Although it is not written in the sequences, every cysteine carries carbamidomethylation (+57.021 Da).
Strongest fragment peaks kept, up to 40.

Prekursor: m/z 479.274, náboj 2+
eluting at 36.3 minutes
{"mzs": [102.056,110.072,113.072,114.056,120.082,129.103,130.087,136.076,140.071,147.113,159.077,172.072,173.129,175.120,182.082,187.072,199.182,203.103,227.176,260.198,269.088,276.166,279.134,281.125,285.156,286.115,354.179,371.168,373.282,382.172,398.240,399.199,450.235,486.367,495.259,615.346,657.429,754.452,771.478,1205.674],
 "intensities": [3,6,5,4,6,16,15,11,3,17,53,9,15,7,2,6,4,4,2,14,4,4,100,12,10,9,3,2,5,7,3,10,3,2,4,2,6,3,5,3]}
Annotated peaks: y1 147.113; y2 260.198; y3 373.282; y4 486.367; y6 657.429; y7 771.478; b2 187.072; y1-18 129.103; y1-17 130.087; y7-17 754.452; a2 159.077; int(GNL) 285.156; int(NGN) 286.115; int(GNLI) 398.240; int(NGNL) 399.199
Candidate sequences:
* DANGNLIIK | 0.99
Mods: none; Monoisotopic mass: 956.5291 Da; Intensity explained: 44%; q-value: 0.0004; Source protein: Flagellar M-ring protein FliF (HMPREF9195_02248, A0AA87TE27); Measured neutral mass: 956.533 Da; Residues whose order the peaks leave open: D1-A2, G4-N5

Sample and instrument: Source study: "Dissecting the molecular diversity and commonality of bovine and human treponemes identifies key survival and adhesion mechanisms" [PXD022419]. Recorded for this sample: material: cell pellet. Digestion protease: trypsin. Note that the instrument was Q Exactive.